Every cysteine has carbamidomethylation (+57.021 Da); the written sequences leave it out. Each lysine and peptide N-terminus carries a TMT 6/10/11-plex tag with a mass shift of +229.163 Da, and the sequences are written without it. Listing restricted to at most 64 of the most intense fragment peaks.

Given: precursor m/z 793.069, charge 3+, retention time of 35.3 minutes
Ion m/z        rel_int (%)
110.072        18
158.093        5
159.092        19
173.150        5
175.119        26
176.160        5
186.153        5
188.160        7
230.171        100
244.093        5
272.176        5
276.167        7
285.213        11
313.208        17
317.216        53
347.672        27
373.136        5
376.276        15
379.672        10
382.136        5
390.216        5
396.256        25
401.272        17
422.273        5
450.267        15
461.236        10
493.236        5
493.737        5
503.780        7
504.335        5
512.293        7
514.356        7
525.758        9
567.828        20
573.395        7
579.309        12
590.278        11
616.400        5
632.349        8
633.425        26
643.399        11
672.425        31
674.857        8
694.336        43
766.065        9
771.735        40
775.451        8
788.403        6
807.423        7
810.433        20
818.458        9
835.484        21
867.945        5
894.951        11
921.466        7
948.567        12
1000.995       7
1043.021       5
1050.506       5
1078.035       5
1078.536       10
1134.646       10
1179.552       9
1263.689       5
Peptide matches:
  M[+15.9949]HEDINEEWISDKTR (near certain, 99%)
Modifications: oxidation on M1 | Molecular formula: C96[13C]8H163N25[15N]2O34S | Matched intensity: 63% | Backbone bonds with an ion: 11 of 14 | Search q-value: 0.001 | Taxon: Mus musculus | Precursor neutral mass: 2376.185 Da | Stretches of unproven order: H2-E3, I5-N6, S11-D12
Peak assignments: intact tag at 230.171; y3++ at 317.216; b4-CH4SO at 694.336; precursor-CH4SO+++ at 771.735; y3 at 633.425; y1 at 175.119; y5 at 835.484; y11++ at 810.433; y7++ at 567.828; immonium W at 159.092; immonium H at 110.072; b2-CH4SO at 450.267; y6 at 948.567; b3-CH4SO at 579.309; y7 at 1134.646; b4++ at 379.672; y5-NH3 at 818.458; b8-CH4SO at 1179.552; y8++ at 632.349; b6-CH4SO at 921.466; b5-CH4SO at 807.423; y2 at 276.167; y14++ at 1000.995; y12++ at 867.945; y8 at 1263.689; b6++ 13C at 493.737; y1-NH3 at 158.093; b6++ at 493.236; y3-NH3 at 616.400; internal-HED at 382.136; internal-NEE at 373.136; b7-CH4SO at 1050.506

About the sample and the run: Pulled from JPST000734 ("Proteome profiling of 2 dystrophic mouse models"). Derived from Mus musculus. Recorded for this sample: strain: C57BL/6 background; material: tibialis anterior muscle; health: mixed: healthy and Duchenne muscular dystrophy models; time: 16 weeks of age; multiplexed genotypes: wild type, mdx, mdx52 (3 mice each); fraction: IEF fraction 51. The digest was prepared with trypsin. Spectra were acquired by HCD fragmentation; the instrument was Q Exactive.